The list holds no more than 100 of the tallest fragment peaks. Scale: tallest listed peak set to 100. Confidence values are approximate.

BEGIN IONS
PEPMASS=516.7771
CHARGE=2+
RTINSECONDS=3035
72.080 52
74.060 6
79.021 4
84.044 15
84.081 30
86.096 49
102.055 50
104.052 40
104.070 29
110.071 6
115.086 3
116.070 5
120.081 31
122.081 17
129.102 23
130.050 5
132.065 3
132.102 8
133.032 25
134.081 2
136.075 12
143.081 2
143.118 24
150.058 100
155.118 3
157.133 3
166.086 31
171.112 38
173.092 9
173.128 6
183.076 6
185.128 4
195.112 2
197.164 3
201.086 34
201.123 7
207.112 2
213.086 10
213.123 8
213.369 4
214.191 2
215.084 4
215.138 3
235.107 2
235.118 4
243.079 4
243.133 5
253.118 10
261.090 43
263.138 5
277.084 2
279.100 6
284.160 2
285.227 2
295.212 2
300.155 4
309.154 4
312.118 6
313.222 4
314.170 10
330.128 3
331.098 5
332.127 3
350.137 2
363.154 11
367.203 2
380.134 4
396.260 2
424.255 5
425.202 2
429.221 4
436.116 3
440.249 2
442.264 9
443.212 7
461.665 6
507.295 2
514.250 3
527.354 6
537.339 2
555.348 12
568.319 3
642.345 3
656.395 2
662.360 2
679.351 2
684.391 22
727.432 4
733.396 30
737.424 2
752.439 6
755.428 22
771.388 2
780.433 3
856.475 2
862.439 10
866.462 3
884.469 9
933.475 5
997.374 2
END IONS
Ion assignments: 72.080: imm(V), 84.044: imm(E-18), 86.096: imm(L/I), 102.055: imm(E), 120.081: imm(F), 143.118: a2, 166.086: y1, 171.112: b2, 235.107: y2-18, 253.118: y2, 300.155: b3, 367.203: y6^2, 568.319: int PRNLS, 733.396: y6, 752.439: a7, 780.433: b7, 862.439: y7, 933.475: y8
Candidate: VAEPRNLSF (confidence 0.95)
Modified residues: none; Elemental formula: C46H73N13O14; Monoisotopic mass: 1031.5400 Da; Mass error: -0.3 ppm; Matched intensity: 34%; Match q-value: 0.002; Source protein: Signal transducer and activator of transcription 1-alpha/beta (STAT1, P42224); Residues whose order the peaks leave open: P4-L7

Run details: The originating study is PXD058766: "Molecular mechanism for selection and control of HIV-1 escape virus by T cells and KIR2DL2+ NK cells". The study covers Homo sapiens and Human immunodeficiency virus 1. Sample conditions: strain: CD4.221-C*12:02; material: B lymphoblastoid cells; treatment: HIV-1 NL4-3 infection; genotype: virus wild type; time: 3 days post infection; extract: HLA class I peptides (W6/32 immunoprecipitation); fraction: even fraction pool. Enzyme: none (no digestion step). Acquisition was done on Q Exactive HF.